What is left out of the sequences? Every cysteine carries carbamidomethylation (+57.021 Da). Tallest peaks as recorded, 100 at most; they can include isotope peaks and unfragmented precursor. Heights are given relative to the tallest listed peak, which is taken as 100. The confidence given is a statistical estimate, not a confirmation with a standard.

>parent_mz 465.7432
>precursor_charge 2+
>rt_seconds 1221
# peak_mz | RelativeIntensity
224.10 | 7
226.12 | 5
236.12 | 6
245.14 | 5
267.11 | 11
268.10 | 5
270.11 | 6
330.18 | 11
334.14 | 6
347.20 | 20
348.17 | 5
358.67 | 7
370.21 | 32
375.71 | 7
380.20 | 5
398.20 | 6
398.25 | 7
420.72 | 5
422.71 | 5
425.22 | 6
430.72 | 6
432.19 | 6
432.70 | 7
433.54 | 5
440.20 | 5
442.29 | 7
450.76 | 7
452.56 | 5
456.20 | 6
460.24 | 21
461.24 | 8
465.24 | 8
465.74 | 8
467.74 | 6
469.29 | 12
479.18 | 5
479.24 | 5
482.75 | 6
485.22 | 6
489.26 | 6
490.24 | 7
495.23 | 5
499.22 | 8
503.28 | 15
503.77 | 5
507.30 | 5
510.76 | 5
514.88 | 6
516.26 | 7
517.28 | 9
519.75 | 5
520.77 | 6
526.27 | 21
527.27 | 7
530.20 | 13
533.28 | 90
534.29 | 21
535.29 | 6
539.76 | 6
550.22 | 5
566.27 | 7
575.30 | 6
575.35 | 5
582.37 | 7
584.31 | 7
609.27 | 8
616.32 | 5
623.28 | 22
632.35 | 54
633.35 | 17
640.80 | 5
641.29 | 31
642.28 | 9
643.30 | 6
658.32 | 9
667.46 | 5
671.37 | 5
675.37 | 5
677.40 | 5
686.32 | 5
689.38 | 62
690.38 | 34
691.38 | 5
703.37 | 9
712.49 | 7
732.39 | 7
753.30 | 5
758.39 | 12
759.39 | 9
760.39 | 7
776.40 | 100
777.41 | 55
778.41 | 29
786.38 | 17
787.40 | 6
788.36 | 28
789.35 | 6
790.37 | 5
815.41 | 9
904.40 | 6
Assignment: GPSGVWTAR
Confidence in the match: 99%
Modifications: none
Elemental formula: C41H63N13O12
Calculated monoisotopic mass: 929.4719 Da
Precursor error: -0.1 ppm
Intensity explained: 50%
Cleavages seen: 5 of 8
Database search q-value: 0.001
Order taken from the database: G1-P2, T7-R9
Fragment matches: 347.20 = y3, 533.28 = y4, 632.35 = y5, 689.38 = y6, 776.40 = y7, 398.20 = b5, 330.18 = y3-17, 516.26 = y4-17, 758.39 = y7-18, 224.10 = b3-18, 566.27 = b6-18, 370.21 = a5, 465.74 = prec^2, 534.29 = y4+i, 535.29 = y4+2i, 633.35 = y5+i, 690.38 = y6+i, 691.38 = y6+2i, 759.39 = y7-18+i, 760.39 = y7-18+2i, 777.41 = y7+i, 778.41 = y7+2i

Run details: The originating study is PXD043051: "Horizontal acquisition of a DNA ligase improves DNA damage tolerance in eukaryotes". Sample source (organism): Adineta vaga. Recorded for this sample: material: whole animal soluble protein extract. Proteins were digested with trypsin. Instrument: timsTOF Pro.